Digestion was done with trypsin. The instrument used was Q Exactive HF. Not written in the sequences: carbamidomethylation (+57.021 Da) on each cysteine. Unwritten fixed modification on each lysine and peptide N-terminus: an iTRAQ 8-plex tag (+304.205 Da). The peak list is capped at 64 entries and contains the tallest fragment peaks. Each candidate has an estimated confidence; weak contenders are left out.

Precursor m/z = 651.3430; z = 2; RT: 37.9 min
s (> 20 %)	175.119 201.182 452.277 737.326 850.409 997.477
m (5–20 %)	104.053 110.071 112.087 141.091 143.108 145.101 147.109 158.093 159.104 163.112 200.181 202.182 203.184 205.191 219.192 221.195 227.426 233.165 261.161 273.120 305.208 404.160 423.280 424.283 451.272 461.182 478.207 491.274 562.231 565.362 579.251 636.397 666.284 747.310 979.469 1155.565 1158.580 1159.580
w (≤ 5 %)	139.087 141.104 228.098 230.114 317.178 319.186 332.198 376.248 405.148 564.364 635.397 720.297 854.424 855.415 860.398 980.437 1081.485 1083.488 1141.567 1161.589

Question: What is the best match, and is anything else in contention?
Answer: {"FIASTGMDR": "secure"}

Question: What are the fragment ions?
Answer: imm M (104.05), imm R-NH3 (112.09), y1-NH3+ (158.09), y1+ (175.12), y2-NH3+ (273.12), tag ion (305.21), y3-NH3+ (404.16), a1+ (424.28), b1+ (452.28), y4-NH3+ (461.18), y4+ (478.21), y5-NH3+ (562.23), b2+ (565.36), y5+ (579.25), b3+ (636.40), y6+ (666.28), y7-NH3+ (720.30), y7+ (737.33), y8+ (850.41)

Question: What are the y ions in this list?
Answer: y1, y4, y5, y6, y7 and y8.

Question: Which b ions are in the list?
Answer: b1, b2 and b3.

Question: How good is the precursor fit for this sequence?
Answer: Error -2.9 ppm vs. calculated m/z 651.3449.